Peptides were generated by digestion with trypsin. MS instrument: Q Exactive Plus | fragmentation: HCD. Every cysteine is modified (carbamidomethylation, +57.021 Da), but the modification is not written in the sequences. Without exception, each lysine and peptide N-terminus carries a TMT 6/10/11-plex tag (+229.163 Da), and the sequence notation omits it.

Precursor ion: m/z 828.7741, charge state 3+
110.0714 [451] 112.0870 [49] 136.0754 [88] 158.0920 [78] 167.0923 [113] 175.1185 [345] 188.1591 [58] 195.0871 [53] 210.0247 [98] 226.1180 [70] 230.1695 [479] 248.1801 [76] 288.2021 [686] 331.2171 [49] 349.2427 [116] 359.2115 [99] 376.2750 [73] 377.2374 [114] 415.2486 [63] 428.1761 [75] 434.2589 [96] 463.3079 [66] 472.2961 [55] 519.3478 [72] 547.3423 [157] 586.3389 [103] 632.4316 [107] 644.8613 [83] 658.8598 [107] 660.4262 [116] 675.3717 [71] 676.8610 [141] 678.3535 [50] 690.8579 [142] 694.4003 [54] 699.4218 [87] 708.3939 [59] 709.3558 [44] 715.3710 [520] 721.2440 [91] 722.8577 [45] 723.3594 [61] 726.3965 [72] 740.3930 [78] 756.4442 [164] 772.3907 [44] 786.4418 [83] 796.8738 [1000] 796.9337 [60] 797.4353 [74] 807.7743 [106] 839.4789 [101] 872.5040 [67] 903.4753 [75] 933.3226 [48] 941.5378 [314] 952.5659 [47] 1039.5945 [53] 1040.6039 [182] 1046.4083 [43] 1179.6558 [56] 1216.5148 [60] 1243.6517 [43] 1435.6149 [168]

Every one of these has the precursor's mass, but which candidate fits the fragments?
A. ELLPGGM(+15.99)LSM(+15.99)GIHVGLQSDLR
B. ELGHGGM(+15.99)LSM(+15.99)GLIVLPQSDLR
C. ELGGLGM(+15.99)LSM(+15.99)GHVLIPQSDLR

C fits best.

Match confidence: 99%
Interpreted peaks: 110.0714 immonium H, 112.0870 immonium R-NH3, 158.0920 y1-NH3, 175.1185 y1, 230.1695 whole tag, 288.2021 y2, 331.2171 a1, 359.2115 b1, 428.1761 int. PQSD, 472.2961 b2, 586.3389 b4, 699.4218 b5, 715.3710 y6, 722.8577 b12++, 723.3594 b12++ isotope, 756.4442 b6, 772.3907 b13++, 839.4789 b7-CH4SO, 903.4753 b7, 941.5378 y8, 952.5659 b8-CH4SO, 1039.5945 b9-CH4SO, 1040.6039 y9, 1243.6517 b11-CH4SO